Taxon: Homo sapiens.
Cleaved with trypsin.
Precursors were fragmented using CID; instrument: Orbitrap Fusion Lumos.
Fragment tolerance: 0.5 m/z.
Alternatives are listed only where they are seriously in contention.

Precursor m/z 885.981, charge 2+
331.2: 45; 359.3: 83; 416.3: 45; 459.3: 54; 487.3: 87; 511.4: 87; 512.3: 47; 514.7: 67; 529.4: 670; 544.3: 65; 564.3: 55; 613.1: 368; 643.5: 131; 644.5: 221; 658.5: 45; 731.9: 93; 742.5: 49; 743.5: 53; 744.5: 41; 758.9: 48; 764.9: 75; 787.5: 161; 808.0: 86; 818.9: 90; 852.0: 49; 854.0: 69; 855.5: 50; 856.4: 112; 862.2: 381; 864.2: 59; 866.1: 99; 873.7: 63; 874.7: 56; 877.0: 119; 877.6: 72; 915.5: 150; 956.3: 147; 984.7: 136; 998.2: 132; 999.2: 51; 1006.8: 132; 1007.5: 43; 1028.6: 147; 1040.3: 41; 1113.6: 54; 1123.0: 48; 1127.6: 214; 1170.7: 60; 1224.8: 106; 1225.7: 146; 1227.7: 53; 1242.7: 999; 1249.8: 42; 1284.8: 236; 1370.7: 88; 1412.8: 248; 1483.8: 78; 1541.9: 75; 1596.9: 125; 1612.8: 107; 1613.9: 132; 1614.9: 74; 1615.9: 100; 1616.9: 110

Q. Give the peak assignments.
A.
| m/z | ion |
|---|---|
| 529.4 | y4 |
| 644.5 | y5 +D |
| 743.5 | y6 +V |
| 984.7 | y8 +QL |
| 1113.6 | y9 +E |
| 1170.7 | y10 +G |
| 1227.7 | y11 +G |
| 1284.8 | y12 +G |
| 1412.8 | y14 +GA |
| 359.3 | b1 +[TMT6plex]-E |
| 416.3 | b2 +G |
| 487.3 | b3 +A |
| 544.3 | b4 +G |
| 658.5 | b6 +GG |
| 787.5 | b7 +E |
| 915.5 | b8 +Q |
| 1028.6 | b9 +L |
| 1127.6 | b10 +V |
| 1242.7 | b11 +D |
| 1370.7 | b12 +Q |
| 1483.8 | b13 +L |
| 1596.9 | b14 +I |
| 511.4 | y4-H2O |
| 1224.8 | b11-H2O |
| 1225.7 | b11-NH3 |
| 331.2 | a1 |
| 459.3 | a3 |
| 877.0 | parent-H2O++ |

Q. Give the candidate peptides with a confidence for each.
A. [TMT6plex]-EGAGGGEQLVDQLIR
Conf.: 99%

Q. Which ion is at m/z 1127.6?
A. m/z 1127.6 is identified as b10, representing the first 10 residues (EGAGGGEQLV), charge 1+.

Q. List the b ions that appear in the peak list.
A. b1, b2, b3, b4, b6, b7, b8, b9, b10, b11, b12, b13 and b14.

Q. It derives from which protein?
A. F-box/WD repeat-containing protein 8 (FBXW8, Q8N3Y1), residues 90 to 104.

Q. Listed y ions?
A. y4, y5, y6, y8, y9, y10, y11, y12 and y14.